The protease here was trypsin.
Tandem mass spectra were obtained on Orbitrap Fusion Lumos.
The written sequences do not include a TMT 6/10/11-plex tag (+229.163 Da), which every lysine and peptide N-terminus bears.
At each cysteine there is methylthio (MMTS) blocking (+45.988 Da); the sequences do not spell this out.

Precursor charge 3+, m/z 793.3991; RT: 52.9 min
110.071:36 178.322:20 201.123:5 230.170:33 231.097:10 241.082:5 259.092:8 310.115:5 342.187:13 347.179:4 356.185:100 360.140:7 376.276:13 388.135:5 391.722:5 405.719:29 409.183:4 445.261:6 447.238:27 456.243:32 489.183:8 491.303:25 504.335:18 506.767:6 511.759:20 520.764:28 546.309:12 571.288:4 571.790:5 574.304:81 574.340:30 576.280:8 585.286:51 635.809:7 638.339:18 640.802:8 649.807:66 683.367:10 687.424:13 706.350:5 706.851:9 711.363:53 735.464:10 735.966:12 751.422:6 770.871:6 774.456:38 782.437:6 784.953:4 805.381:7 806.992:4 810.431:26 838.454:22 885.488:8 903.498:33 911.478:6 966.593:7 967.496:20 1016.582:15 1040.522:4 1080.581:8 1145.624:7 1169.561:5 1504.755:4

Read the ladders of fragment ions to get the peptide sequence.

Precursor m/z 793.3991 at 3+ works out to 2377.175 Da neutral mass.

Series: y; read from: C-terminus; start: water plus a proton (19.018):
y2 491.303: +472.285 = a gap (could be D + K(+229.16), in either order)
y3 638.339: +147.036 = M(+15.99)
y4 751.422: +113.083 = L/I
y5 838.454: +87.032 = S
y6 967.496: +129.042 = E
y7 1080.581: +113.085 = L/I
Step from the final y ion to the whole peptide (MH+): 1297.60 = residues not identified by this step

b ions read from the N-terminal end; the starting point is a proton (1.007):
b(n) 445.261: +444.254 = a gap (could be N + T, or Q + S, after taking off the terminal +229.16, in either order)
b(n) 574.304: +129.043 = E
b(n) 711.363: +137.059 = H
b(n) 810.431: +99.068 = V
b(n) 911.478: +101.047 = T
b(n) 1040.522: +129.044 = E
b(n) 1169.561: +129.039 = E

From b 1169.561, y 1080.581 and the neutral mass: 129.05 = E

That gives {444.254}EHVTEEELESLM(+15.99){472.285}; these steps do not settle the rest. L is written for L/I.

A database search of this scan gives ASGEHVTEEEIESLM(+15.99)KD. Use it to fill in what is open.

Gap 444.254 -> (+229.16)-ASG (444.254)
Gap 472.285 -> K(+229.16)D (472.285)
Whole peptide: calculated 2377.172 Da, measured 2377.175.

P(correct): 0.99
Ion assignments: imm(H) at 110.071 | int. VT at 201.123 | cleaved tag at 230.170 | int. TE at 231.097 | int. EE-H2O at 241.082 | int. EE at 259.092 | b5-H2O++ at 347.179 | b5++ at 356.185 | int. TEE at 360.140 | int. EEE at 388.135 | b6++ at 405.719 | b3 at 445.261 | b7-H2O++ at 447.238 | b7++ at 456.243 | int. TEEE at 489.183 | y2 at 491.303 | b8-H2O++ at 511.759 | b8++ at 520.764 | a4 at 546.309 | b4 at 574.304 | y3-CH4SO at 574.340 | b9-H2O++ at 576.280 | b9++ at 585.286 | y3 at 638.339 | b10-H2O++ at 640.802 | b10++ at 649.807 | a5 at 683.367 | y4-CH4SO at 687.424 | b11++ at 706.350 | b11++ isotope at 706.851 | b5 at 711.363 | y4 at 751.422 | b12++ at 770.871 | y5-CH4SO at 774.456 | a6 at 782.437 | b13-H2O++ at 805.381 | b6 at 810.431 | y5 at 838.454 | y6-CH4SO at 903.498 | b7 at 911.478 | y6 at 967.496 | y7-CH4SO at 1016.582 | b8 at 1040.522 | y7 at 1080.581 | y8-CH4SO at 1145.624 | b9 at 1169.561 | y11-CH4SO at 1504.755